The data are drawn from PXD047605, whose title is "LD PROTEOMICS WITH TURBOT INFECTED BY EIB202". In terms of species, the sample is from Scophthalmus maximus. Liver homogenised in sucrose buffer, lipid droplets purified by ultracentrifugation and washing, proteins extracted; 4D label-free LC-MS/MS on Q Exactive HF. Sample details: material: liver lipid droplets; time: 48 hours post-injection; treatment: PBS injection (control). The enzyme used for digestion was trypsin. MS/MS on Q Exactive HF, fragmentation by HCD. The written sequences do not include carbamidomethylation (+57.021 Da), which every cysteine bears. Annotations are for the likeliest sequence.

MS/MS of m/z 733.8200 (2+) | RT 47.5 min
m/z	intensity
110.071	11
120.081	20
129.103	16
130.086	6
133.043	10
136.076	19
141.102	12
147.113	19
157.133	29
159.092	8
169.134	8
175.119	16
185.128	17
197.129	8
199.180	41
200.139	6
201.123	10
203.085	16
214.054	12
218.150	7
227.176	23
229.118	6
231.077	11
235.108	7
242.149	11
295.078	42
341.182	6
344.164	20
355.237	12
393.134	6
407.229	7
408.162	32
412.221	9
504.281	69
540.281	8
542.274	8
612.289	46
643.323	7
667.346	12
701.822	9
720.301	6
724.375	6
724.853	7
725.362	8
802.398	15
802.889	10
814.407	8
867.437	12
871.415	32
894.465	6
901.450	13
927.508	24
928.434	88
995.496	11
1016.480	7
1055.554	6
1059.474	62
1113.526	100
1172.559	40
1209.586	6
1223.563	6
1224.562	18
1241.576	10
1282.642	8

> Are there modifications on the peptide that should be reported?
Yes. Mods: oxidation on M1 and oxidation on M2.

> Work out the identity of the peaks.
120.081 = imm. F | 136.076 = imm. Y | 175.119 = y1 | 295.078 = b2 | 344.164 = b3-CH4SO | 408.162 = b3 | 542.274 = y4 | 643.323 = y5 | 701.822 = prec-CH4SO²⁺ | 871.415 = y7 | 928.434 = y8 | 1059.474 = y9 | 1172.559 = y10

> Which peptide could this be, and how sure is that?
- M[Oxidation]M[Oxidation]LMGPMTGFYR [0.99]

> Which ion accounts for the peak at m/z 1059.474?
m/z 1059.474, ion y9, the last 9 residues (MGPMTGFYR), charge 1+.